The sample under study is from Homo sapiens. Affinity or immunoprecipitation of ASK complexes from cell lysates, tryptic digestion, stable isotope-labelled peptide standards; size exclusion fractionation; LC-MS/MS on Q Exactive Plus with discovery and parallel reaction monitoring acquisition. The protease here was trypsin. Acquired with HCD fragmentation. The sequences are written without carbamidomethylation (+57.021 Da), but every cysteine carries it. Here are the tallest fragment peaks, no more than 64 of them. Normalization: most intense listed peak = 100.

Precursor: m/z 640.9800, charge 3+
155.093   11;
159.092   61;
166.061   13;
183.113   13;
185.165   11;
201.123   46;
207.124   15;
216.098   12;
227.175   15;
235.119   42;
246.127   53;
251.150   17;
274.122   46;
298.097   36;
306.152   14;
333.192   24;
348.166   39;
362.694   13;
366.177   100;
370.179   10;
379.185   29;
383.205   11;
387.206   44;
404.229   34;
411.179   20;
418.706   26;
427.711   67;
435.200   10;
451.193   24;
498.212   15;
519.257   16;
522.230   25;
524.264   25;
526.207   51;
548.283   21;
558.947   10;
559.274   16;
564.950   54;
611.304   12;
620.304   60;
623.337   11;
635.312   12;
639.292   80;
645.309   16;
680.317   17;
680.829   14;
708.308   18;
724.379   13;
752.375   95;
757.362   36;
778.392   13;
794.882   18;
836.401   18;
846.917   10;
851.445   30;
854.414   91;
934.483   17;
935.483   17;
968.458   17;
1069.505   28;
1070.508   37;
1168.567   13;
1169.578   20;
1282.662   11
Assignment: DLHCLLVTNPHTDAWK selected as M+1
Conf.: 55%
Other candidates: DLHCLLVTN[+0.9840]PHTDAWK (confidence 35%)
Protein: Growth arrest and DNA damage-inducible protein GADD45 beta (GADD45B, O75293) | Protein positions: 116-131 | Observed mass: 1919.918 Da (M+1 peak)
Ion assignments (best match):
155.093   11 (?);
159.092   61 (immonium W);
166.061   13 (?);
183.113   13 (?);
185.165   11 (?);
201.123   46 (a2);
207.124   15 (int. PH-CO);
216.098   12 (int. TN);
227.175   15 (int. LL);
235.119   42 (int. PH);
246.127   53 (int. CL-CO);
251.150   17 (int. LH);
274.122   46 (int. CL);
298.097   36 (int. HC);
306.152   14 (?);
333.192   24 (y2);
348.166   39 (b3-H2O);
362.694   13 (?);
366.177   100 (b3);
370.179   10 (y6-H2O++);
379.185   29 (y6++);
383.205   11 (?);
387.206   44 (y3-NH3);
404.229   34 (y3);
411.179   20 (int. LHC);
418.706   26 (y7-H2O++);
427.711   67 (y7++);
435.200   10 (?);
451.193   24 (int. PHTD);
498.212   15 (a4);
519.257   16 (y4);
522.230   25 (int. PHTDA);
524.264   25 (int. LHCL);
526.207   51 (b4);
548.283   21 (?);
558.947   10 (?);
559.274   16 (?);
564.950   54 (?);
611.304   12 (?);
620.304   60 (y5);
623.337   11 (?);
635.312   12 (?);
639.292   80 (b5);
645.309   16 (?);
680.317   17 (?);
680.829   14 (?);
708.308   18 (int. PHTDAW);
724.379   13 (a6);
752.375   95 (b6);
757.362   36 (y6);
778.392   13 (?);
794.882   18 (?);
836.401   18 (y7-H2O);
846.917   10 (?);
851.445   30 (b7);
854.414   91 (y7);
934.483   17 (b8-H2O);
935.483   17 (b8-H2O 13C);
968.458   17 (y8);
1069.505   28 (y9);
1070.508   37 (y9 13C);
1168.567   13 (y10);
1169.578   20 (y10 13C);
1282.662   11 (?)